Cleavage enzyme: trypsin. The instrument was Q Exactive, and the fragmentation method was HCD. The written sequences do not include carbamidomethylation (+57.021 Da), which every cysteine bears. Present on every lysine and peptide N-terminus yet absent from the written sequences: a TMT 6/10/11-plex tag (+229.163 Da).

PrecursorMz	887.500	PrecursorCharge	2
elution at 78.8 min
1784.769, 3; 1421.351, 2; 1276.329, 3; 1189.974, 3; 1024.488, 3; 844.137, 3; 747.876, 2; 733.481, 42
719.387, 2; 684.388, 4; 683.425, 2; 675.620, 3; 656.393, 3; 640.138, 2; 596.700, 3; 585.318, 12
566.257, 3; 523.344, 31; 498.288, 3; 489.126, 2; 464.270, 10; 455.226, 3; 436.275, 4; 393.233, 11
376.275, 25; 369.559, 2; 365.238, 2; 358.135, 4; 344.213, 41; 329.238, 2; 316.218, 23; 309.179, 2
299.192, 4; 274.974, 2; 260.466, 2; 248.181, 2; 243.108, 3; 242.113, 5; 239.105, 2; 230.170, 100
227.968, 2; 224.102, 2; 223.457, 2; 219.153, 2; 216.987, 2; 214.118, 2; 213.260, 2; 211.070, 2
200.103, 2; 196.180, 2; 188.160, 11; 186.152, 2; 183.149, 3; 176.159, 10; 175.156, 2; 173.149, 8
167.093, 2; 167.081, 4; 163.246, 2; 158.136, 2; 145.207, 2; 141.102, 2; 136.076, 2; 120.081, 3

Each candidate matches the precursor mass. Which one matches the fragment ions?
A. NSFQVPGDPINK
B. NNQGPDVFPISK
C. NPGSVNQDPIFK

Best fit: C

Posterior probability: 99%
Labelled peaks:
| m/z | ion |
|---|---|
| 230.170 | cleaved tag |
| 733.481 | y4 |
| 344.213 | b1 |
| 523.344 | y2 |
| 376.275 | y1 |
| 316.218 | a1 |
| 585.318 | b4 |
| 242.113 | int PGS |
| 684.388 | b5 |
| 358.135 | int NQD |
| 498.288 | b3 |
| 1024.488 | b8-NH3 |
| 656.393 | a5 |
| 455.226 | int PGSVN |
| 243.108 | int NQ |
| 120.081 | imm F |
| 224.102 | int PGS-H2O |
| 214.118 | int VN |